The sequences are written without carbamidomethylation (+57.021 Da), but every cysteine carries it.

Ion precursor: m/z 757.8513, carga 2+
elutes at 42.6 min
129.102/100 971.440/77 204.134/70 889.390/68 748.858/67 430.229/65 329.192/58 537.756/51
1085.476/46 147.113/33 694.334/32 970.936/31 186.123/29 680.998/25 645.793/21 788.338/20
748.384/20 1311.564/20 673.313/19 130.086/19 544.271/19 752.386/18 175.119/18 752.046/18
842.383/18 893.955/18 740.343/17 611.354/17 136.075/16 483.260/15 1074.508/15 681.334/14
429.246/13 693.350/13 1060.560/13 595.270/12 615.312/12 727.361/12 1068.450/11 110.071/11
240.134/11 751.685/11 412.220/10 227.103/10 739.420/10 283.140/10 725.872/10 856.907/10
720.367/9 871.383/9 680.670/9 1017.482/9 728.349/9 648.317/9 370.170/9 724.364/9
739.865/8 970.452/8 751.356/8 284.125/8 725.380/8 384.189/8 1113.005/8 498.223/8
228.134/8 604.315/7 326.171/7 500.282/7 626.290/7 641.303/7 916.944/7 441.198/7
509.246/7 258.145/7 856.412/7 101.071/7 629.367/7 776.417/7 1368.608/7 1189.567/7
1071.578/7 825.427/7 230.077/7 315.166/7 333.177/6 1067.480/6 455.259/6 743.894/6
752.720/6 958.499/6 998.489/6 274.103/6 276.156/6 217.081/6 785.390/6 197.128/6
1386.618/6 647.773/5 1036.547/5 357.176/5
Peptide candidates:
#1 [Gln->pyro-Glu]-QLTDGKTDENPEGK, probability 99%
Mods: cyclisation to pyroglutamate on the N-terminus | Theoretical neutral mass: 1513.6896 Da | Error: -1.0 ppm | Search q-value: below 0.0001 | Residues the ladder does not order: Q1-L2
Assignments:
mz,ion
101.071,Imm-Q
129.102,y1-H2O
130.086,y1-NH3
147.113,y1
186.123,y2-H2O
197.128,a2
204.134,y2
217.081,internal TD
227.103,internal PE
274.103,internal TDG
284.125,internal PEG
315.166,y3-H2O
326.171,b3
333.177,y3
412.220,y4-H2O
430.229,y4
441.198,b4
498.223,b5
509.246,y9++
537.756,y10++
544.271,y5
595.270,y11++
645.793,y12++
647.773,b12-NH3++
673.313,y6
727.361,b7
788.338,y7
842.383,b8
871.383,y8-H2O
889.390,y8
971.440,b9
1017.482,y9
1068.450,b10-NH3
1074.508,y10
1085.476,b10
1311.564,b12

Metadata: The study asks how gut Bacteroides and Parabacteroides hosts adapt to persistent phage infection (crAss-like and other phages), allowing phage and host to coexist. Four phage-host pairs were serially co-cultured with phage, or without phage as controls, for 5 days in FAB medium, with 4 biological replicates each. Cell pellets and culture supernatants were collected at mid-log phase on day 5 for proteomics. Digestion enzyme: trypsin. Measured on Orbitrap Exploris 480 (HCD).